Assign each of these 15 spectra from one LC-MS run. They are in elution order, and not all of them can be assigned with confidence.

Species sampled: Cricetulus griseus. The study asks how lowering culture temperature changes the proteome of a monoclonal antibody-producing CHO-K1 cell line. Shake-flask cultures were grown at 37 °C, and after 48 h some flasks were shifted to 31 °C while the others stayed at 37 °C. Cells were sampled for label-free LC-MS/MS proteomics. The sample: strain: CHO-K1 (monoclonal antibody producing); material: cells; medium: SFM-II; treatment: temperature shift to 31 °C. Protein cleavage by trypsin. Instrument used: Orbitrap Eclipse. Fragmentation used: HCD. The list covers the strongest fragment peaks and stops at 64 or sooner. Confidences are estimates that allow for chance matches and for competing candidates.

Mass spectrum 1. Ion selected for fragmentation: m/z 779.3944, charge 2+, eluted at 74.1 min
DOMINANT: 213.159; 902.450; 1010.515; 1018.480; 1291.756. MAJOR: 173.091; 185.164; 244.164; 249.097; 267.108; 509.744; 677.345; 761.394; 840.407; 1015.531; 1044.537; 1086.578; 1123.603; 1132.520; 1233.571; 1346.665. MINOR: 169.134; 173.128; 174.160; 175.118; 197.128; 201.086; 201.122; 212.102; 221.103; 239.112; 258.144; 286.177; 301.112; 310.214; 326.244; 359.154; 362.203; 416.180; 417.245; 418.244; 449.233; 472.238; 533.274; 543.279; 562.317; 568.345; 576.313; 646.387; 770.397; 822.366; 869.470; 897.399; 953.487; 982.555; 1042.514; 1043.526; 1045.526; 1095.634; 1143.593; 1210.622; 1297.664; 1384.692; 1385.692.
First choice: TASSSLGLYDLSSQK via the M+1 peak
Confidence: 0.99
Marked peaks:
- 362.20: y3 +SQK
- 449.23: y4 +S
- 562.32: y5 +L
- 677.35: y6 +D
- 840.41: y7 +Y
- 953.49: y8 +L
- 1010.52: y9 +G
- 1123.60: y10 +L
- 1210.62: y11 +S
- 1297.66: y12 +S
- 1384.69: y13 +S
- 173.09: b2 +TA
- 258.14: y2-NH3
- 416.18: b5-H2O
- 1385.69: y13 iso1

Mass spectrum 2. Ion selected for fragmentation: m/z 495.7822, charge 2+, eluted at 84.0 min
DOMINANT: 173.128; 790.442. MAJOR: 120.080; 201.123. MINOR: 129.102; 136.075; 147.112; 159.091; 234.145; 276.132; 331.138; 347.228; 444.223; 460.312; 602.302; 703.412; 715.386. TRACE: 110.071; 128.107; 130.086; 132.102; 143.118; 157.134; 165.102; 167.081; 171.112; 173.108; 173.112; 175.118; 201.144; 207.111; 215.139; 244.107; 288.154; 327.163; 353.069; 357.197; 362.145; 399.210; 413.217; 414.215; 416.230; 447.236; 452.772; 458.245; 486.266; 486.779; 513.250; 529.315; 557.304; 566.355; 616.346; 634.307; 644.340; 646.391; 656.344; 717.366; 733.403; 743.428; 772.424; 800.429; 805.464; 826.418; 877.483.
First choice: SLSGWILSK
Confidence: 0.99
Precursor error: -4.8 ppm | Cleavage: one end was not made by the enzyme
Marked peaks:
- 147.11: y1 +K
- 234.15: y2 +S
- 347.23: y3 +L
- 460.31: y4 +I
- 646.39: y5 +W
- 703.41: y6 +G
- 790.44: y7 +S
- 201.12: b2 +SL
- 288.15: b3 +S
- 644.34: b6 +GWI
- 129.10: y1-H2O
- 130.09: y1-NH3
- 327.16: b4-H2O
- 173.13: a2
- 616.35: a6
- 486.78: parent-H2O 2+
- 244.11: internal-GW
- 331.14: internal-SGW
- 444.22: internal-LSGW
- 159.09: W immonium

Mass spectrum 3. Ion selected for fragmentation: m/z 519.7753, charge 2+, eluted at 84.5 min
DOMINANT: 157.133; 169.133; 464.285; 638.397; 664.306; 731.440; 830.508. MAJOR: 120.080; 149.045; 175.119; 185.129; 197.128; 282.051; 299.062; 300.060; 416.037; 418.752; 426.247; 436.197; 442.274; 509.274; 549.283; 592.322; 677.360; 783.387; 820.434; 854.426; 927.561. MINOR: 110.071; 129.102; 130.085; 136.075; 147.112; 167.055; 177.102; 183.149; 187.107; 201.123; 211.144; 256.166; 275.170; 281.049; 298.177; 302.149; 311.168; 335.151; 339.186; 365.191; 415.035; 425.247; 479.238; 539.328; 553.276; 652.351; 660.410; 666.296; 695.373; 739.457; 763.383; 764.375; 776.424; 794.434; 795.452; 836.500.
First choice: ALAMVFMGAK
Confidence: 0.85
Other possibilities: other (prob. 0.15)
Precursor error: -4.0 ppm | Cleavage: one end was not made by the enzyme
Marked peaks:
- 147.11: y1 +K
- 275.17: y3 +GA
- 553.28: y5 +FM
- 652.35: y6 +V
- 783.39: y7 +M
- 854.43: y8 +A
- 185.13: b2 +AL
- 256.17: b3 +A
- 764.38: b7
- 129.10: y1-H2O
- 130.09: y1-NH3
- 201.12: y2-NH3
- 157.13: a2
- 120.08: F immonium

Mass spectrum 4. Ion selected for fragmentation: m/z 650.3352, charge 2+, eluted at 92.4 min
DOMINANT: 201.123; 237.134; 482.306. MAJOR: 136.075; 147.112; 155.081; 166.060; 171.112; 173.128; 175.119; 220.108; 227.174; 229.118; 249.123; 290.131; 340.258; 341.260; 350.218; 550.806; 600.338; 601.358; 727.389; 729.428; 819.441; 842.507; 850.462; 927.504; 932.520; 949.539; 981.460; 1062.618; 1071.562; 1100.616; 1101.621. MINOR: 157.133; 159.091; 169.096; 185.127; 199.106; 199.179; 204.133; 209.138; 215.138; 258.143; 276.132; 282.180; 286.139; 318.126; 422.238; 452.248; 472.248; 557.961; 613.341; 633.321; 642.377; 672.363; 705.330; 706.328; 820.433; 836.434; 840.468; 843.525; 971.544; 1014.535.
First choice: DLGSSLNMPPLR
Confidence: 0.99
Precursor error: -7.2 ppm | Cleavage: one end was not made by the enzyme
Marked peaks:
- 175.12: y1 +R
- 482.31: y4 +PPL
- 613.34: y5 +M
- 727.39: y6 +N
- 840.47: y7 +L
- 927.50: y8 +S
- 1014.54: y9 +S
- 1071.56: y10 +G
- 229.12: b2 +DL
- 286.14: b3 +G
- 201.12: a2
- 258.14: a3

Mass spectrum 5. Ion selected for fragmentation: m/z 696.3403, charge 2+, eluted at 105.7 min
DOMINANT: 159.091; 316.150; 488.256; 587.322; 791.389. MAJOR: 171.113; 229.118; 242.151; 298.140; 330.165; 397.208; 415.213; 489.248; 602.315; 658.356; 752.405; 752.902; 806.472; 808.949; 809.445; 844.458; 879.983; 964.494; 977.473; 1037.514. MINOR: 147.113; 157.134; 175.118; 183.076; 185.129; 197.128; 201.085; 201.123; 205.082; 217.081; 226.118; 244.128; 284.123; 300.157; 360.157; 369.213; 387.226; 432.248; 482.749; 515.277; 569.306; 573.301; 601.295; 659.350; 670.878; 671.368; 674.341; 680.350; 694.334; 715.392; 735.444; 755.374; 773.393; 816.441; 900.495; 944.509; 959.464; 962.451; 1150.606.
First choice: IDSVWPFDKVAD
Confidence: 0.99
Precursor error: -7.8 ppm | Cleavage: one end was not made by the enzyme
Marked peaks:
- 205.08: y2 +AD
- 432.25: y4 +KV
- 694.33: y6 +FD
- 791.39: y7 +P
- 977.47: y8 +W
- 489.25: y8 2+
- 229.12: b2 +ID
- 316.15: b3 +S
- 415.21: b4 +V
- 601.30: b5 +W
- 773.39: y7-H2O
- 959.46: y8-H2O
- 298.14: b3-H2O
- 397.21: b4-H2O
- 680.35: b6-H2O
- 201.12: a2
- 387.23: a4
- 573.30: a5
- 360.16: internal-PFD
- 587.32: internal-PFDKV
- 658.36: internal-PFDKVA
- 159.09: W immonium

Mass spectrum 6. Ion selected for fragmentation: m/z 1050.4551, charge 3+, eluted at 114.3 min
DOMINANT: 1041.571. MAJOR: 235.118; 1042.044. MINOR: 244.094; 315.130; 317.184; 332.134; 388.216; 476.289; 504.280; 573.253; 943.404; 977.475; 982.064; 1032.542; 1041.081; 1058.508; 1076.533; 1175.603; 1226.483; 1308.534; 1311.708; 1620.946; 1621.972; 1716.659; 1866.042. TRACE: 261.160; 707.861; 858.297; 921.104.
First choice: GILGYTEDQVVSC[+57.0215]DFNSDSHSSTFDAGAGI
Confidence: 0.60
Other possibilities: other (prob. 0.40)
Marked peaks:
- 317.18: y4
- 388.22: y5 +A
- 504.28: b5
- 977.48: b9
- 1076.53: b10 +V
- 1175.60: b11 +V
- 1058.51: b10-H2O
- 476.29: a5

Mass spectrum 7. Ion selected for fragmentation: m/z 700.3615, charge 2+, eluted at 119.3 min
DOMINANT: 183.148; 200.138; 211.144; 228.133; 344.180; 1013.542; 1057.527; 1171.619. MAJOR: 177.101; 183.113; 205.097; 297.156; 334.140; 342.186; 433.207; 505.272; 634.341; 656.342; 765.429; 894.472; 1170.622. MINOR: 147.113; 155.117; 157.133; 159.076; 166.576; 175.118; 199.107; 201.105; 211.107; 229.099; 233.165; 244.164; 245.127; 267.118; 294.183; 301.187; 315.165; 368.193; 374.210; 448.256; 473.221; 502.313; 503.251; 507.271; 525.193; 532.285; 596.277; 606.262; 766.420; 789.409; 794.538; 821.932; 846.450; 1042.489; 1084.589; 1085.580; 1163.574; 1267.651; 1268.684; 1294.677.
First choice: MPIYEFLGFGPK via the M+1 peak
Confidence: 0.99
Marked peaks:
- 147.11: y1 +K
- 244.16: y2 +P
- 301.19: y3 +G
- 448.26: y4 +F
- 505.27: y5 +G
- 765.43: y7 +FL
- 894.47: y8 +E
- 1057.53: y9 +Y
- 1170.62: y10 +I
- 1267.65: y11 +P
- 634.34: y11 2+
- 229.10: b2 +MP
- 342.19: b3 +I
- 201.11: a2
- 374.21: internal-PIY
- 503.25: internal-PIYE
- 1171.62: y10 iso1

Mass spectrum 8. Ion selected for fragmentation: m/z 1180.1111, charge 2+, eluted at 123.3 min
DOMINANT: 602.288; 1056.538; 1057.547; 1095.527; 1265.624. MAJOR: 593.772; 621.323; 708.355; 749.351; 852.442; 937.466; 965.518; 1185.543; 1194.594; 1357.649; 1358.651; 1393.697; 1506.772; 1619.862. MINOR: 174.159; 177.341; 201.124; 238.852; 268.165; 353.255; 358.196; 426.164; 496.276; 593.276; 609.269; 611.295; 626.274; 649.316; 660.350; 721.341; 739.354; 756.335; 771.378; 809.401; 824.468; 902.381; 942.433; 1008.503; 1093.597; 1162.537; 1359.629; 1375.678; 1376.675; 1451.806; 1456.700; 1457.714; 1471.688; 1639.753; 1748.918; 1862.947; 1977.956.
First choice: GPLLDDGALLQAVSAGATSPEFTK via the M+1 peak
Confidence: 0.99
Marked peaks:
- 621.32: y5
- 708.36: y6 +S
- 809.40: y7 +T
- 937.47: y9 +GA
- 1008.50: y10 +A
- 1095.53: y11 +S
- 1194.59: y12 +V
- 1265.62: y13 +A
- 1393.70: y14 +Q
- 1506.77: y15 +L
- 1619.86: y16 +L
- 1862.95: y19 +DGA
- 1977.96: y20 +D
- 268.17: b3 +GPL
- 496.28: b5 +LD
- 611.30: b6 +D
- 739.35: b8 +GA
- 852.44: b9 +L
- 965.52: b10 +L
- 1093.60: b11 +Q
- 1375.68: y14-H2O
- 1376.68: y14-NH3
- 721.34: b8-H2O

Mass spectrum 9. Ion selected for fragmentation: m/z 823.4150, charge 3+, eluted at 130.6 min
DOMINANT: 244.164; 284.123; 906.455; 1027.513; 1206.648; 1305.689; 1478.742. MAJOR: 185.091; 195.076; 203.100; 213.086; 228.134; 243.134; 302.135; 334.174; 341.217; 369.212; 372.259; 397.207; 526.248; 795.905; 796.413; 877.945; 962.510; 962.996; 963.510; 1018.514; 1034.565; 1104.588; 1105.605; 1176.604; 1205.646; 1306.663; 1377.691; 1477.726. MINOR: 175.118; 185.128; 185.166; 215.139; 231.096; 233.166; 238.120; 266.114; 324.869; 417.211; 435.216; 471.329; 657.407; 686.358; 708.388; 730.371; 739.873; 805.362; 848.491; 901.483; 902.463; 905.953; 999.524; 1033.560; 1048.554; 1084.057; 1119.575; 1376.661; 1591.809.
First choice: ETAIELGYLTAEQ[+0.9840]FDEWVKPK
Confidence: 0.70
Other possibilities: other (prob. 0.30)
Marked peaks:
- 244.16: y2 +PK
- 372.26: y3 +K
- 471.33: y4 +V
- 657.41: y5 +W
- 901.48: y7 +DE
- 1048.55: y8 +F
- 1306.66: y10 +EQ[+0.9840]
- 1377.69: y11 +A
- 1478.74: y12 +T
- 739.87: y12 2+
- 1591.81: y13 +L
- 796.41: y13 2+
- 877.95: y14 2+ +Y
- 906.46: y15 2+ +G
- 963.00: y16 2+ +L
- 1027.51: y17 2+ +E
- 1084.06: y18 2+ +I
- 1119.58: y19 2+ +A
- 231.10: b2 +ET
- 302.14: b3 +A
- 1018.51: y17-H2O 2+
- 213.09: b2-H2O
- 284.12: b3-H2O
- 397.21: b4-H2O
- 526.25: b5-H2O
- 203.10: a2
- 185.13: internal-AI
- 215.14: internal-LT
- 243.13: internal-IE

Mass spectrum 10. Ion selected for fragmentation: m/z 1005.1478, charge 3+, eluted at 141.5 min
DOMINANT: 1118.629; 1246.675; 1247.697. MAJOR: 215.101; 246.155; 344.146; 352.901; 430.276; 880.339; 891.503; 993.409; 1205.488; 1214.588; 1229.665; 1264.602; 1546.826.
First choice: DVEEYEDLTEIMSNVQLNSNFLALAR
Confidence: 0.90
Precursor error: -5.7 ppm | Cleavage: one end was not made by the enzyme
Marked peaks:
- 246.16: y2 +AR
- 430.28: y4 +AL
- 891.50: y8
- 1118.63: y10 +LN
- 1246.68: y11 +Q
- 1546.83: y14 +SNV
- 215.10: b2 +DV
- 344.15: b3 +E
- 993.41: b8
- 1229.67: y11-NH3
- 1205.49: b10-H2O

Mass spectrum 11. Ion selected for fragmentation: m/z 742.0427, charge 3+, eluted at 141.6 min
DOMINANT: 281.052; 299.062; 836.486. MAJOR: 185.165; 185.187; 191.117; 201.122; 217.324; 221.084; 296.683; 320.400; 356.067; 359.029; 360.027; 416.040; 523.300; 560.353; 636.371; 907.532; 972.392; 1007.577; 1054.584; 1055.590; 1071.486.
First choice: AIDAC[+57.0215]QTPDVVFASILAAFSK
Confidence: 0.90
Precursor error: -8.2 ppm | Cleavage: one end was not made by the enzyme
Marked peaks:
- 636.37: y6
- 836.49: y8 +SI
- 907.53: y9 +A
- 1054.58: y10 +F
- 972.39: b9
- 1071.49: b10 +V

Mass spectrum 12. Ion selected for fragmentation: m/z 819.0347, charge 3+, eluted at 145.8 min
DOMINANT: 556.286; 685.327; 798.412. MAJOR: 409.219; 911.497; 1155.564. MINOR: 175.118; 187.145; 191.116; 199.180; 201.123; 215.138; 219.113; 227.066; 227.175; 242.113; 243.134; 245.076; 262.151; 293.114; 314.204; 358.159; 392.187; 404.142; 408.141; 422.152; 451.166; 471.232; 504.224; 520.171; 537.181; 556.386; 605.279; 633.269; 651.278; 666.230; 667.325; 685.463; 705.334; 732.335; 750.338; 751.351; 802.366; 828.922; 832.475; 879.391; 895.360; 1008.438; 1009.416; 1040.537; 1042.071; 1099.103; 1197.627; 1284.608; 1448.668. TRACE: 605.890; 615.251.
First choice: FACESIVEEYEDELIEFFSR
Confidence: 0.99
Precursor error: -4.7 ppm | Organism: Cricetulus griseus
Marked peaks:
- 175.12: y1 +R
- 262.15: y2 +S
- 409.22: y3 +F
- 556.29: y4 +F
- 685.33: y5 +E
- 798.41: y6 +I
- 911.50: y7 +L
- 1040.54: y8 +E
- 1155.56: y9 +D
- 1284.61: y10 +E
- 219.11: b2 +FA
- 451.17: b4 +CE
- 651.28: b6 +SI
- 750.34: b7 +V
- 879.39: b8 +E
- 1008.44: b9 +E
- 392.19: y3-NH3
- 667.33: y5-H2O
- 633.27: b6-H2O
- 732.34: b7-H2O
- 191.12: a2
- 199.18: internal-LI-CO
- 201.12: internal-SI
- 215.14: internal-EL-CO
- 227.07: internal-ED-H2O
- 227.18: internal-LI
- 243.13: internal-EL
- 245.08: internal-ED
- 293.11: internal-EY
- 358.16: internal-VEE
- 404.14: internal-EEY-H2O
- 408.14: internal-YED
- 422.15: internal-EEY
- 537.18: internal-EYED

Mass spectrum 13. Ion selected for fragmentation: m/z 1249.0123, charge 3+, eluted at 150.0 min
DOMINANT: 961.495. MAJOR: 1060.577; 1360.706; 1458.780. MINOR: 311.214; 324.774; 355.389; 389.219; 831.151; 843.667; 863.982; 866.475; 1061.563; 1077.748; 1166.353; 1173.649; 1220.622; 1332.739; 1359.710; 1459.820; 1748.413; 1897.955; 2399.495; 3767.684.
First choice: LQFILAEEQFILSQAALLQQVDALVPMLDSASIK via the M+2 peak
Confidence: 0.50
Other possibilities: other (prob. 0.50)
Marked peaks:
- 961.50: y9
- 1060.58: y10 +V
- 1173.65: y11 +L
- 1359.71: y13 +DA
- 1458.78: y14 +V
- 389.22: b3 +LQF
- 1360.71: y13 iso1

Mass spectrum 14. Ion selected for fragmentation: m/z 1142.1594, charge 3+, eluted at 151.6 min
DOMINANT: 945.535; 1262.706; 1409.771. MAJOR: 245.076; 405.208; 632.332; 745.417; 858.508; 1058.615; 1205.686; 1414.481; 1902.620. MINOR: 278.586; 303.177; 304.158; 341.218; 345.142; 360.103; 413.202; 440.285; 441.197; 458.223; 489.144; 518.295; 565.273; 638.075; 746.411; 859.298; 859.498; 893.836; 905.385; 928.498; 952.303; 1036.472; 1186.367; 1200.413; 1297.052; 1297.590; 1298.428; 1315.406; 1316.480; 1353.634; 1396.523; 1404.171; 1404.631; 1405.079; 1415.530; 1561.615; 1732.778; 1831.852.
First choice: QTDIS[+79.9663]EDSDDEVDEDEIFGFISLLNLTER
Confidence: 0.50
Other possibilities: QTDISEDS[+79.9663]DDEVDEDEIFGFISLLNLTER (prob. 0.45)
The fragments leave the site open.
Organism: Cricetulus griseus
Marked peaks (top candidate):
- 304.16: y2 +ER
- 405.21: y3 +T
- 518.30: y4 +L
- 632.33: y5 +N
- 745.42: y6 +L
- 858.51: y7 +L
- 945.54: y8 +S
- 1058.62: y9 +I
- 1205.69: y10 +F
- 1262.71: y11 +G
- 1409.77: y12 +F
- 345.14: b3 +QTD
- 458.22: b4 +I
- 1186.37: b10
- 1315.41: b11 +E
- 1414.48: b12 +V
- 1902.62: b16
- 928.50: y8-NH3
- 441.20: b4-NH3
- 245.08: internal-ED
- 341.22: internal-LLN
- 360.10: internal-DDE
- 489.14: internal-DEDE

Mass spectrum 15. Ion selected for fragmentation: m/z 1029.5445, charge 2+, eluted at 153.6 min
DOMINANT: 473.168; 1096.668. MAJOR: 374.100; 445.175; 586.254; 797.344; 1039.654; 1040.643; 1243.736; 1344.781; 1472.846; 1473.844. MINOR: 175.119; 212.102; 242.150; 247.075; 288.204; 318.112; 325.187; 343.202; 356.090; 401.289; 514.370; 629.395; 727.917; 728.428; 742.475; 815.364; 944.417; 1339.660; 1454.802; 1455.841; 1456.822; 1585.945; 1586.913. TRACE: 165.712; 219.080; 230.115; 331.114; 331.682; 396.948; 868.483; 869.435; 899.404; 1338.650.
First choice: C[+39.9949]TEVIQTFGPSLLDILLR
Confidence: 0.70
Other possibilities: other (prob. 0.30)
Marked peaks:
- 175.12: y1 +R
- 288.20: y2 +L
- 401.29: y3 +L
- 514.37: y4 +I
- 629.40: y5 +D
- 742.48: y6 +L
- 1039.65: y9 +PSL
- 1096.67: y10 +G
- 1243.74: y11 +F
- 1344.78: y12 +T
- 1472.85: y13 +Q
- 1585.95: y14 +I
- 374.10: b3 +C[+39.9949]TE
- 473.17: b4 +V
- 586.25: b5 +I
- 815.36: b7 +QT
- 1455.84: y13-NH3
- 727.92: y13-H2O 2+
- 728.43: y13-NH3 2+
- 356.09: b3-H2O
- 797.34: b7-H2O
- 944.42: b8-H2O
- 445.18: a4
- 212.10: internal-QT-H2O
- 230.12: internal-QT
- 242.15: internal-IQ
- 1473.84: y13 iso1